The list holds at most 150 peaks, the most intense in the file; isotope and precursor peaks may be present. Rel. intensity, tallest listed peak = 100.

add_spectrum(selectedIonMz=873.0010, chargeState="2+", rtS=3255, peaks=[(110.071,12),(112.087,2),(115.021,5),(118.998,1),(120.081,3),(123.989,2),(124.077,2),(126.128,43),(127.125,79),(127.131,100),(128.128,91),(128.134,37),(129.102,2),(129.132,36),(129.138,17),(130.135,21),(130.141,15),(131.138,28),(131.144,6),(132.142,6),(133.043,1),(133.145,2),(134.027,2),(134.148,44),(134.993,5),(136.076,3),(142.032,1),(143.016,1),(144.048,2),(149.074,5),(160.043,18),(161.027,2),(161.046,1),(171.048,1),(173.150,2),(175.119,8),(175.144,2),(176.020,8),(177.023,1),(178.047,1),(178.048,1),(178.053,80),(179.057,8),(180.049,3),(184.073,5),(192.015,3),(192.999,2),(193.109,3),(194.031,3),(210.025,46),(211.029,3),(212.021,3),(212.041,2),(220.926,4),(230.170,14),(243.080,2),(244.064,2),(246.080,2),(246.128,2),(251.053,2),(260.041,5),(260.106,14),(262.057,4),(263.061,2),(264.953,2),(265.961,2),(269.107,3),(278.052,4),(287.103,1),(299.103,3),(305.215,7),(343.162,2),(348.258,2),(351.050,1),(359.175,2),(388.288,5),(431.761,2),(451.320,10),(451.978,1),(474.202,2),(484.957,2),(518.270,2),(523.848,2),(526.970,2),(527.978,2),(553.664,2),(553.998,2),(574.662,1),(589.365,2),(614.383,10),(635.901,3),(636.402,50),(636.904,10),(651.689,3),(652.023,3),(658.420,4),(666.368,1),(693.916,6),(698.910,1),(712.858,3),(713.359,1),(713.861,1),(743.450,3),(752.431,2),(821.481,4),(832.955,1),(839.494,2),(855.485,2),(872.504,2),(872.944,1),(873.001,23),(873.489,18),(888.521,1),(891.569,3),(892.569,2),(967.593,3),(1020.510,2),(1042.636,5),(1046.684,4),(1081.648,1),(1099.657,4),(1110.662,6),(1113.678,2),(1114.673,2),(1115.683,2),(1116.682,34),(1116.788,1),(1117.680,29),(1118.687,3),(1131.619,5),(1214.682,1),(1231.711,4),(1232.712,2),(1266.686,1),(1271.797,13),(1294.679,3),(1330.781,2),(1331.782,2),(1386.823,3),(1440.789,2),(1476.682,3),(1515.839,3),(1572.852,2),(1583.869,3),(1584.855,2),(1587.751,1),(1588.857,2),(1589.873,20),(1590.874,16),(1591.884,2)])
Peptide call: MQVDPQK(tmtpro)YK(tmtpro), probability 0.99
Modifications: a TMTpro tag on K7 and a TMTpro tag on K9
Chemical formula: C66[13C]14H131N15[15N]4O21S
Calculated mass: 1743.9839 Da
Error: +2.0 ppm
Explained intensity: 56%
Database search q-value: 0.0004
Species: Mus musculus
Residues whose order the peaks leave open: M1-Q2, P5-Q6
Assigned peaks:
reporter	126.128
reporter	127.125
reporter	127.131
reporter	128.128
reporter	128.134
reporter	129.132
reporter	129.138
reporter	130.135
reporter	130.141
reporter	131.138
reporter	131.144
reporter	132.142
reporter	133.145
reporter	134.148
imm. Y	136.076
b2-NH3	243.080
b2	260.106
intact tag	305.215
int QVD	343.162
b3	359.175
y1	451.320
b4	474.202
y2	614.383
y5^2	636.402
y5^2 13C	636.904
int PQK(tmtpro)	658.420
y6^2	693.916
y7^2	743.450
int PQK(tmtpro)Y	821.481
p^2	873.001
y3	1046.684
b7	1131.619
a8	1266.686
y5	1271.797
b8	1294.679
y6	1386.823

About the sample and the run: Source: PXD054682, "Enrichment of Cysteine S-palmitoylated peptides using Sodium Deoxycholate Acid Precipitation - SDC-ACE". Species in the dataset: Acyrthosiphon pisum and Mus musculus. Sample conditions: material: tissue membrane protein fraction (pooled TMT mix of six tissues); tmt channels: kidney, heart, brain, liver, brown adipose tissue, white adipose tissue (2 replicates each), tissue mixture; extract: SDC-ACE enriched de-palmitoylated peptides; method: TMTpro labelling, high pH RP fractionation, Orbitrap Exploris 480, HCD; fraction: high pH fraction 05. Protein cleavage by trypsin. Precursor fragmentation: HCD.